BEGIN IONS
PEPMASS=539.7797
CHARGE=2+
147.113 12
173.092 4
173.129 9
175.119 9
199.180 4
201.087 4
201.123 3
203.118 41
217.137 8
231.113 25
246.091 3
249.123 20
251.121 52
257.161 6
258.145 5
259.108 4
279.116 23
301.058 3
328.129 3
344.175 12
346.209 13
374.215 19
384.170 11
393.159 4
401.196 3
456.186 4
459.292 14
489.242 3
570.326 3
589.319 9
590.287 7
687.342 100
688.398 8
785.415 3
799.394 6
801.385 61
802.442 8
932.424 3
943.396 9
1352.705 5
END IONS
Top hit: EFNTQLAQK (confidence 0.99)
Elemental formula: C47H75N13O16 | Calculated mass: 1077.5455 Da | Precursor mass error: -0.6 ppm | Bond coverage: 5 of 8 | From protein: Golgin subfamily A member 4 (Golga4, Q91VW5) | Residues: 2011-2019 | Protein's organism: Mus musculus | Observed mass: 1077.545 Da | Order not shown by the fragments: E1-F2, T4-Q5, A7-Q8
Fragment assignments:
147.11 → y1
346.21 → y3
459.29 → y4
688.40 → y6
802.44 → y7
257.16 → y2-H2O
258.15 → y2-NH3
570.33 → y5-NH3
785.42 → y7-NH3
259.11 → b2-H2O
249.12 → a2

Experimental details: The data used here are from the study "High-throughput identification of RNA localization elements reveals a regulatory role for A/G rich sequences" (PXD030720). Sample: Mus musculus. Experimental condition: material: RNA pull-down eluate from differentiated neuronal cell lysate; extract: desthiobiotinylated RNA affinity purification. Digest: trypsin. Tandem mass spectra were obtained on Q Exactive HF. Peaks come from MaxQuant's processed lists, in which most multiply charged fragments are given as 1+.